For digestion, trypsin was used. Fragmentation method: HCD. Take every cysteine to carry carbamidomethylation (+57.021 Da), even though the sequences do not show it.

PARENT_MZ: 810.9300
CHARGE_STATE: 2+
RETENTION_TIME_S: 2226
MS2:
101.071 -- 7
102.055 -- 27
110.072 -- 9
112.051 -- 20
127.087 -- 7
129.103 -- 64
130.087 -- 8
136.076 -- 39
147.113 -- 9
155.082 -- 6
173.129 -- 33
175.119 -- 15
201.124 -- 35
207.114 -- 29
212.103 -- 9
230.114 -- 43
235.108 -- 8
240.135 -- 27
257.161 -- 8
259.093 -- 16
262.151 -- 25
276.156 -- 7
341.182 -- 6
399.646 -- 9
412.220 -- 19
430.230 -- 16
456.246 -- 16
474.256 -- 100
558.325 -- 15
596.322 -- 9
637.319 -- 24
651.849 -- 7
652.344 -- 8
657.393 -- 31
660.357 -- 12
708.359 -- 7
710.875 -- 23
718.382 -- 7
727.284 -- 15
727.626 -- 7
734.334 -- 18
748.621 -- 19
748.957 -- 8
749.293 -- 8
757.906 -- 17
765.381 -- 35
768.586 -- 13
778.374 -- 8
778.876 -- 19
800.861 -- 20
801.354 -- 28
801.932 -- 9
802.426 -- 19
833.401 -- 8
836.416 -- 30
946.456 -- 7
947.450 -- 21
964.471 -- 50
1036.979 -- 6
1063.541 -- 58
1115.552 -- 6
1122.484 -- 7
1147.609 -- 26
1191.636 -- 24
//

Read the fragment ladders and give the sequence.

Neutral mass 1619.845 Da (precursor m/z 810.9300, 2+).

y ions, from the C-terminus, starting at water plus a proton (19.018):
y1 147.113: +128.095 = K
y2 276.156: +129.043 = E
y4 474.256: +198.100 = possibly P + T (order not shown)
y5 637.319: +163.063 = Y
y6 708.359: +71.040 = A
y7 765.381: +57.022 = G
y8 836.416: +71.035 = A
y9 964.471: +128.055 = Q
y10 1063.541: +99.070 = V
y11 1191.636: +128.095 = K
Interval from the last y ion to the full peptide (MH+): 429.22 = a stretch of undetermined residues

Reading the b ions from the N-terminus, with a proton (1.007) as the start:
b2 201.124: +200.117 = possibly L/I + S, or T + V (order not shown)
b4 430.230: +229.106 = possibly Q + T (order not shown)
b5 558.325: +128.095 = K
b6 657.393: +99.068 = V
b ion 1147.609: +490.216 = a stretch of undetermined residues

What the steps support is (200.117 Da)(229.106 Da)KVQAGAY(198.100 Da)EK; they leave the rest open.

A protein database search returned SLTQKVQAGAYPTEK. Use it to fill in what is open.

200.117: SL, 200.116 by calculation
229.106: TQ, 229.106 by calculation
198.100: PT, 198.100 by calculation
The whole peptide comes to 1619.852 Da, against 1619.845 measured.

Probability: 0.99
Assignments: 474.256 (y4) | 129.103 (y1-H2O) | 1063.541 (y10) | 964.471 (y9) | 230.114 (int TQ) | 136.076 (Y immonium) | 765.381 (y7) | 201.124 (b2) | 173.129 (a2) | 657.393 (b6) | 836.416 (y8) | 207.114 (int AY-CO) | 102.055 (E immonium) | 1147.609 (b11) | 1191.636 (y11) | 637.319 (y5) | 710.875 (y13++) | 947.450 (y9-NH3) | 802.426 (precursor-NH3++) | 412.220 (b4-H2O) | 456.246 (y4-H2O) | 430.230 (b4) | 558.325 (b5) | 660.357 (y12++) | 147.113 (y1) | 596.322 (y11++) | 212.103 (int TQ-H2O) | 801.932 (precursor-H2O++) | 130.087 (y1-NH3) | 257.161 (int QK) | 235.108 (int AY) | 276.156 (y2) | 101.071 (Q immonium) | 708.359 (y6) | 946.456 (y9-H2O)